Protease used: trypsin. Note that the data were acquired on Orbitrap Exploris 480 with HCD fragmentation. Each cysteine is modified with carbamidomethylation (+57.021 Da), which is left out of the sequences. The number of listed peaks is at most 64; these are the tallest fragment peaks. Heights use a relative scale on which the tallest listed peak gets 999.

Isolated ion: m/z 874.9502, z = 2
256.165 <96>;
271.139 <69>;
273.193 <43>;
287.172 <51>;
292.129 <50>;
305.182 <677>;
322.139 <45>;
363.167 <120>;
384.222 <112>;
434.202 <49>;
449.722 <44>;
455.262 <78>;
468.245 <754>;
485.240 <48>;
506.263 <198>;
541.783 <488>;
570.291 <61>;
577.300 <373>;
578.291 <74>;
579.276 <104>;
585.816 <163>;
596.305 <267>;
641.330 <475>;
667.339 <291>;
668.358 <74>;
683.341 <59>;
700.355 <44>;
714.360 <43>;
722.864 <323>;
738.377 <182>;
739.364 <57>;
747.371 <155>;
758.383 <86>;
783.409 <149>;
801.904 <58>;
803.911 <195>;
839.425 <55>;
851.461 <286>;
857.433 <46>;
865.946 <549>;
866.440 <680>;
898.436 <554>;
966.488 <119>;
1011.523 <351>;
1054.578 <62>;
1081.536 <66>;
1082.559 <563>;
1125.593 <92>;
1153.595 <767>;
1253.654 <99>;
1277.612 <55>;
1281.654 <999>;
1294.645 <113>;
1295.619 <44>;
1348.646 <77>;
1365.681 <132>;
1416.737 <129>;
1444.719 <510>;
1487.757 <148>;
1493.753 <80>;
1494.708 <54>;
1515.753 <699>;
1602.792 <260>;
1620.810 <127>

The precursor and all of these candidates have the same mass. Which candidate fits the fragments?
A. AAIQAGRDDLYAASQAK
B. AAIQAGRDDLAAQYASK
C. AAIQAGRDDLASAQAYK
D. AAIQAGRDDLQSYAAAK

Candidate B.

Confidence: 99%
Ions assigned:
  305.182 y_3
  468.245 y_4
  596.305 y_5
  667.339 y_6
  738.377 y_7
  851.461 y_8
  966.488 y_9
  1294.645 y_12
  1365.681 y_13
  683.341 y_13++
  747.371 y_14++
  803.911 y_15++
  839.425 y_16++
  256.165 b_3
  384.222 b_4
  455.262 b_5
  783.409 b_8
  898.436 b_9
  449.722 b_9++
  1011.523 b_10
  506.263 b_10++
  1082.559 b_11
  541.783 b_11++
  1153.595 b_12
  577.300 b_12++
  1281.654 b_13
  641.330 b_13++
  1444.719 b_14
  722.864 b_14++
  1515.753 b_15
  758.383 b_15++
  1602.792 b_16
  801.904 b_16++
  287.172 y_3-H2O
  578.291 y_5-H2O
  579.276 y_5-NH3
  1277.612 y_12-NH3
  1348.646 y_13-NH3
  1125.593 a_12
  1253.654 a_13
  1487.757 a_15
  865.946 precursor-H2O++
  866.440 precursor-NH3++
  271.139 int. AAQ
  292.129 int. QY
  322.139 int. YAS
  363.167 int. AQY
  434.202 int. AAQY